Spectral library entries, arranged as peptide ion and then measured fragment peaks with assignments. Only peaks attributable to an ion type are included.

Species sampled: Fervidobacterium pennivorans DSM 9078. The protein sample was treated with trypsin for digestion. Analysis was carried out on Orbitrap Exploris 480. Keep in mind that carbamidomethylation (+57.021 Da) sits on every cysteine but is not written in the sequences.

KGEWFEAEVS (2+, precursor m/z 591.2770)
120.081 ... 18 immonium F
159.092 ... 6 immonium W
187.107 ... 6 y2-H2O
205.118 ... 33 y2
282.145 ... 5 internal-AEV-H2O
300.155 ... 13 internal-AEV
315.166 ... 7 b3
373.149 ... 6 internal-GEW
501.245 ... 9 b4
648.313 ... 15 b5
759.352 ... 5 b6-H2O
777.355 ... 36 b6
820.392 ... 6 a7
848.392 ... 49 b7
949.436 ... 15 a8
959.426 ... 14 b8-H2O
977.435 ... 100 b8
1076.501 ... 7 b9
Probability correct: 99%